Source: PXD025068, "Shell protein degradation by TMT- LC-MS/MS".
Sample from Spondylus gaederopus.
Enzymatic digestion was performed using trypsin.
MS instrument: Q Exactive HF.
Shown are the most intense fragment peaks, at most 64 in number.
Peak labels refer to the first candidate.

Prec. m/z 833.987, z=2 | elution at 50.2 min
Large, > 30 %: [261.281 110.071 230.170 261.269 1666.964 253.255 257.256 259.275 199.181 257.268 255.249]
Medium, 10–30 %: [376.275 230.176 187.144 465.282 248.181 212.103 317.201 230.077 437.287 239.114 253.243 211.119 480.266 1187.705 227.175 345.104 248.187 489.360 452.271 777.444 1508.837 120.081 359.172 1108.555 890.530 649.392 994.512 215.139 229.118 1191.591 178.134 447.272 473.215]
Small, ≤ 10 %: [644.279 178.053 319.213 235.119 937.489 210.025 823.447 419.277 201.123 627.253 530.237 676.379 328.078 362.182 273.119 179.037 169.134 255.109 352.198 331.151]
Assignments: 376.275 is y1; 489.360 is y2; 649.392 is y3; 1187.705 is y8; 317.201 is b1; 480.266 is b2; 777.444 is b5; 890.530 is b6; 452.271 is a2; 1666.964 is precursor; 230.170 is tag ion
Candidate: (tmt)-SYPSLLQC(cam)LK(tmt) (prob. 0.85) / another sequence or form (prob. 0.15)
Modified residues: a TMT 6/10/11-plex tag on the N-terminus, carbamidomethylation on C8 and a TMT 6/10/11-plex tag on K10 | Molecular formula: C70[13C]8H129N15[15N]2O20S | Explained intensity: 20% | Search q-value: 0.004 | From protein: Trypsin (P00761) | Location: 138-147 | Measured neutral mass: 1665.959 Da